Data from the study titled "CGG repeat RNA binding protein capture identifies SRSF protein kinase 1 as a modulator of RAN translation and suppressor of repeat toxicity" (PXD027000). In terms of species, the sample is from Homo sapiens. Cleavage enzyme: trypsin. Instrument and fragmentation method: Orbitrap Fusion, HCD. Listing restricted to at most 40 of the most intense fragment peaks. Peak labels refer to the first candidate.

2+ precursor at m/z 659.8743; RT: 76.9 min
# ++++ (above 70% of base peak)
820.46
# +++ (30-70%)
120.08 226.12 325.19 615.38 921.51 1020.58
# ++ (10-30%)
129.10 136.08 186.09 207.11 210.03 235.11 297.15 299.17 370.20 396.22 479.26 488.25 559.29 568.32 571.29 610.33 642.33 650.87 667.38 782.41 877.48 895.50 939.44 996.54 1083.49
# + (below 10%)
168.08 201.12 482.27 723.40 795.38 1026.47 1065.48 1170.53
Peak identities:
610.33,y5
723.40,y6
820.46,y7
921.51,y8
1020.58,y9
186.09,b2
299.17,b3
168.08,b2-H2O
482.27,b5-NH3
650.87,prec-H2O²⁺
Suggested sequence: QGIVTPIEAQTR[Label:13C(6)]
ID confidence: 0.99
Competing matches: nothing close
Calculated mass: 1317.7348 Da | Mass error: -0.6 ppm | Explained intensity: 34% | From protein: RNA-binding protein 10 (RBM10, P98175) | Position in protein: 882-893 | Observed mass: 1317.734 Da | Order taken from the database: Q1-G2, E8-R12